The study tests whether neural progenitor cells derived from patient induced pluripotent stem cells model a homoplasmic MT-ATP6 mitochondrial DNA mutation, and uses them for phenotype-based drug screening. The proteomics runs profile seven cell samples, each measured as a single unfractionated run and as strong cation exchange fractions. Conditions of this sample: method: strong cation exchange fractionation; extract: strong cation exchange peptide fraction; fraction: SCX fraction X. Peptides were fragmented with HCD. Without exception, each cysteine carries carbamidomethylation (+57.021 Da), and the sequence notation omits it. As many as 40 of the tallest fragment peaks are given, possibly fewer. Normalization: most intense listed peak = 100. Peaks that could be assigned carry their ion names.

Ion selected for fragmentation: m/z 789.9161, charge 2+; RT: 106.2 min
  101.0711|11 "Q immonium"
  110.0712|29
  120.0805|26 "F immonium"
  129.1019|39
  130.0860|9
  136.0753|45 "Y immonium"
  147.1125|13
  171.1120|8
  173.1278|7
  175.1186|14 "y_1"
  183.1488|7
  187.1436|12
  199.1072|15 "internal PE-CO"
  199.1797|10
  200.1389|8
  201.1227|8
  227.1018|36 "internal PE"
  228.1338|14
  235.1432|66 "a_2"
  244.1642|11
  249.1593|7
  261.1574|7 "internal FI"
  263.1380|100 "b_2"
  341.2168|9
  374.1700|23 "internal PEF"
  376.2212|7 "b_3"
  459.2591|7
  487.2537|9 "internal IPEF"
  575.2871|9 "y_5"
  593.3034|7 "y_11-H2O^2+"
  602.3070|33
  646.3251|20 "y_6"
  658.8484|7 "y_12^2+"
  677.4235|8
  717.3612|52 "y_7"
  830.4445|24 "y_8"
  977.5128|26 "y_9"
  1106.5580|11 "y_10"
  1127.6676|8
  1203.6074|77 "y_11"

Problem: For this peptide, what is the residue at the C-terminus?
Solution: Arginine (R).

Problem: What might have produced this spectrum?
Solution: VYIPEFIAANQSAR (0.99)

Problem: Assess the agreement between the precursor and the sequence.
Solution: Using the theoretical m/z of 789.9174, one obtains an error of -1.6 ppm.

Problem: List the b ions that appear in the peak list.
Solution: b2 and b3.

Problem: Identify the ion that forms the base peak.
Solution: The ion b_2 accounts for m/z 263.1380: the first 2 residues (VY), charge 1+.

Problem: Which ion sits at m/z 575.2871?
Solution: The peak at m/z 575.2871 comes from y_5, that is, the last 5 residues (NQSAR), charge 1+.